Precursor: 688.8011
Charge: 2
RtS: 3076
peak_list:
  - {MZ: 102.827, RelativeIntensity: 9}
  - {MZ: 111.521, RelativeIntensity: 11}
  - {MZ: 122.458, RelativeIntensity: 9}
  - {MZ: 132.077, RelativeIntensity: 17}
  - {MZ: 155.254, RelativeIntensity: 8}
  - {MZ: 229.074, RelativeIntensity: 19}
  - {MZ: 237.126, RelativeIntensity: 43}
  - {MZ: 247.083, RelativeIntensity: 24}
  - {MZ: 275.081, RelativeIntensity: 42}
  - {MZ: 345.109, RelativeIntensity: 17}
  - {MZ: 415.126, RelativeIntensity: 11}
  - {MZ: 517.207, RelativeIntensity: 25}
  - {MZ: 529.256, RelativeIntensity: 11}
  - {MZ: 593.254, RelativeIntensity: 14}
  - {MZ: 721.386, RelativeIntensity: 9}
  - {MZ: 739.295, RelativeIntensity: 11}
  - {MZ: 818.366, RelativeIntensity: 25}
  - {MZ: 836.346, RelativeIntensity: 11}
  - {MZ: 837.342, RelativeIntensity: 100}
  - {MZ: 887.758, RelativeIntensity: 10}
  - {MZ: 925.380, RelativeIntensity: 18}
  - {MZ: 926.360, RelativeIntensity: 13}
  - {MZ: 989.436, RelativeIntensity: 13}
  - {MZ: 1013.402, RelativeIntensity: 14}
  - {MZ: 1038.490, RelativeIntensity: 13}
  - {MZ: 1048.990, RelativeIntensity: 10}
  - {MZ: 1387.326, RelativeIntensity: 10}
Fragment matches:
247.083  a2
275.081  b2
593.254  y5
818.366  y8
989.436  y10
Suggested sequence: NC(+57.02)IGNPGAPDSM(+15.99)K (90%)
Mods: carbamidomethylation on C2 and oxidation on M12 | Elemental formula: C54H89N17O21S2 | Share of listed intensity explained: 23% | Bonds covered: 4 of 12 | Protein match: Uncharacterized protein (LOC112287634, A0A2K1JZF7) | Neutral mass: 1375.588 Da | Residues whose order the peaks leave open: N1-C2, G4-N5, P6-A8, P9-K13

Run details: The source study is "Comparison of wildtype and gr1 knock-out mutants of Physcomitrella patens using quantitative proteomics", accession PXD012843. In terms of species, the sample is from Physcomitrium patens. Conditions of this sample: material: protonema; treatment: high light; time: 1 h; mixed genotypes: wild type background (plastid roGFP2 sensor line) and gr1 knockout. Proteins were digested with trypsin. Spectra were recorded on Q Exactive using HCD fragmentation.